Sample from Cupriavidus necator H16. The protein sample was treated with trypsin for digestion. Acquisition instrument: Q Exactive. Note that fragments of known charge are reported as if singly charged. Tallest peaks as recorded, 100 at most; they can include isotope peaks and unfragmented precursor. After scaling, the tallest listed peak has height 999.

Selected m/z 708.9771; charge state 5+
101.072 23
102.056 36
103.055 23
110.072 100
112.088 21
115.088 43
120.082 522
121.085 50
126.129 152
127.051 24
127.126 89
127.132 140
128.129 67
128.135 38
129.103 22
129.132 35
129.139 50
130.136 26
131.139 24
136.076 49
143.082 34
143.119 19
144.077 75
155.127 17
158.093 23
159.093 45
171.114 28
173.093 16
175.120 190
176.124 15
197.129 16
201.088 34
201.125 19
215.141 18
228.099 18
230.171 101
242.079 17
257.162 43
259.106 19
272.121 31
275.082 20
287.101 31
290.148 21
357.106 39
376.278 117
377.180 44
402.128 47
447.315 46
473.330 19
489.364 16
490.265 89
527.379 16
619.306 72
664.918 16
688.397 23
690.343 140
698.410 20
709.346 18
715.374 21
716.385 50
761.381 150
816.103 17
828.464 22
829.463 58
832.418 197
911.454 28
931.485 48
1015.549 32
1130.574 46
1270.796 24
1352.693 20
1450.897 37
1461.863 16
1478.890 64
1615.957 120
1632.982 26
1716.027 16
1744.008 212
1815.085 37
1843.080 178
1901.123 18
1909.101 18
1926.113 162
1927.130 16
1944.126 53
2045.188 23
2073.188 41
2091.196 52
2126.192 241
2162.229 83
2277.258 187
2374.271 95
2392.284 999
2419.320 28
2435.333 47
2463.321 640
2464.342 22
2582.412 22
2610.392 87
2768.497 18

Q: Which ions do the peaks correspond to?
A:
b17: 2392.284
b18: 2463.321
imm(F): 120.082
b11: 1744.008
y8: 832.418
y1: 175.120
b16: 2277.258
b12: 1843.080
b13-H2O: 1926.113
reporter: 126.129
y7: 761.381
reporter: 127.132
y6: 690.343
b10: 1615.957
whole tag: 230.171
imm(H): 110.072
b17-H2O: 2374.271
y4: 490.265
reporter: 127.126
b19: 2610.392
b15: 2162.229
y5: 619.306
reporter: 128.129
b9: 1478.890
b13: 1944.126
b14: 2091.196
reporter: 129.139
imm(F) M+1: 121.085
y9: 931.485
a18: 2435.333
y3: 377.180
int. AA-CO: 115.088
b14-H2O: 2073.188
reporter: 128.135
a12: 1815.085
a9: 1450.897
imm(E): 102.056
reporter: 129.132
int. EA: 201.088
int. AA: 143.082
int. VA: 171.114
reporter: 130.136
reporter: 131.139
b7: 1270.796
imm(Q): 101.072
y1-NH3: 158.093
a19: 2582.412
b18 M+1: 2464.342
y2: 290.148
imm(R-NH3): 112.088
int. VA-CO: 143.119
int. VT: 201.125
b9-NH3: 1461.863
int. EA-CO: 173.093
b13-H2O M+1: 1927.130
y1 M+1: 176.124

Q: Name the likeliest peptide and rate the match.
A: (tmt)-GLRDK(tmt)LEAHHQVTFADDAFVAAAELSDR (0.99)